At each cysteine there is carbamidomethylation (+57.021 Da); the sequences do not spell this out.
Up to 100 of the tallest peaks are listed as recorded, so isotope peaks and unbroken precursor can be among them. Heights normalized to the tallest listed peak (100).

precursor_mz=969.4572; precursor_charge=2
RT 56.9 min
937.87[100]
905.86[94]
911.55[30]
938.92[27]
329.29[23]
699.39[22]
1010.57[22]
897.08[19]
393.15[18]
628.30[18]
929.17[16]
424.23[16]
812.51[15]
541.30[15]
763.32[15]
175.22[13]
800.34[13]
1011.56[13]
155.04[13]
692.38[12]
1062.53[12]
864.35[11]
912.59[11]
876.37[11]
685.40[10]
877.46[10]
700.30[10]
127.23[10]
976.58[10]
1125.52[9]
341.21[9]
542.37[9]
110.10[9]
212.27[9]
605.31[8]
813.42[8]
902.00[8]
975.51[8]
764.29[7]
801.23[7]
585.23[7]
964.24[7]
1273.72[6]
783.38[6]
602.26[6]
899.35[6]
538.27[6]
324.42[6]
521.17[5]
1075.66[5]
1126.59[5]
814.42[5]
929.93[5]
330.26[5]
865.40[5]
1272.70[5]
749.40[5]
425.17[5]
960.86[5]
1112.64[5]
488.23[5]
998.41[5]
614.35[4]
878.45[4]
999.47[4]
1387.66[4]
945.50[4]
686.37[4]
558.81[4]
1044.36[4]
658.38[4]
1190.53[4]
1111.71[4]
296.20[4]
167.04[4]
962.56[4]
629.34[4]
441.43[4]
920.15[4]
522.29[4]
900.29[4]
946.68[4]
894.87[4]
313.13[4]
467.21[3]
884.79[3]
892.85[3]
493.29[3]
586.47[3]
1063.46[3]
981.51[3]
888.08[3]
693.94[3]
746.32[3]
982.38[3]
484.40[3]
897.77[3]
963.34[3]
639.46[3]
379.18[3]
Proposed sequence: [Acetyl]-KGEMNFDVVIASPDAM[Oxidation]R - long shot
Measured neutral mass: 1936.900 Da
Identified fragments:
  329.29 a3+
  393.15 y3+
  763.32 y7+
  175.22 y1+
  692.38 y6+
  1062.53 b9+
  864.35 b7+
  876.37 y8+
  605.31 y5+
  975.51 y9+
  764.29 y7+ M+1
  585.23 b5-NH3+
  602.26 b5+
  865.40 b7+ M+1
  749.40 b6+
  488.23 b4+
  945.50 b8-H2O+
  1063.46 b9+ M+1
  746.32 y7-NH3+

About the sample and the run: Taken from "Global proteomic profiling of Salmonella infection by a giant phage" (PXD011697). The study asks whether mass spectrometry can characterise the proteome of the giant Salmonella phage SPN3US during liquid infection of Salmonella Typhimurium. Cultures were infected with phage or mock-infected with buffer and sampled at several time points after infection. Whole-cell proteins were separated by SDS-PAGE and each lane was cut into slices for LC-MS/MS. Recorded for this sample: organism: Salmonella enterica serovar Typhimurium; material: cells; medium: M9CA medium with glucose. Enzymatic digestion was performed using trypsin. Spectra from Orbitrap Fusion Lumos. MS2 resolution: low (0.5 m/z tolerance).